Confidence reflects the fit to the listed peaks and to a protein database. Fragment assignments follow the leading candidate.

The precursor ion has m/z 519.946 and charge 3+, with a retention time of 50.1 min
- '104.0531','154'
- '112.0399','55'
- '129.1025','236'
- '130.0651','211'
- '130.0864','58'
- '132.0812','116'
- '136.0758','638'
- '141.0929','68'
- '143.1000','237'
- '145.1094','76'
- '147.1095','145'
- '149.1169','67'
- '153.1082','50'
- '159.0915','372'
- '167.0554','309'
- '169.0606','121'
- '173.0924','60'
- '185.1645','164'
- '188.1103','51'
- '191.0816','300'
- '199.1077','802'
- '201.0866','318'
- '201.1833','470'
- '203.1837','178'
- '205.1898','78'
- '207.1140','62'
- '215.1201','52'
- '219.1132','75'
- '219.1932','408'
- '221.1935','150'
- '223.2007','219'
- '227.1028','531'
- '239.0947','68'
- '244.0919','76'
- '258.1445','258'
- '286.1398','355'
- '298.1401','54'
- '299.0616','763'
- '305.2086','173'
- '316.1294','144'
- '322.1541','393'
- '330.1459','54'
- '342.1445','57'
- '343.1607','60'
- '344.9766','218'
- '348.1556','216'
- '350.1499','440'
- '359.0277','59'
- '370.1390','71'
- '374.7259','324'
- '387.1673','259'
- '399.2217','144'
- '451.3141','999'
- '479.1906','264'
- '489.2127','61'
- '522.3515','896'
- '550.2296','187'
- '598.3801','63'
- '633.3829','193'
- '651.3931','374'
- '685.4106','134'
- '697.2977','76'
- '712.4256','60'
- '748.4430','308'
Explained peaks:
ion	m/z
y1 +K[iTRAQ8plex]	451.31
y2 +A	522.35
y3 +E	651.39
y4 +P	748.44
y4^2	374.73
b2 +YW	350.15
b3 +E	479.19
b4 +A	550.23
b5 +F	697.30
y3-H2O	633.38
a2	322.15
PEA internal	298.14
EAF internal	348.16
Y immonium	136.08
W immonium	159.09
intact tag	305.21
Sequence: YWEAFLPEAK[iTRAQ8plex] (prob. 0.99)
Mods: an iTRAQ 8-plex tag on K10
Molecular formula: C69[13C]7H108N15[15N]O19
Monoisotopic mass: 1556.8182 Da
Cleavages seen: 8 of 9
Stretches of unproven order: Y1-W2

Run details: Digestion was done with trypsin. These spectra were measured on Q Exactive.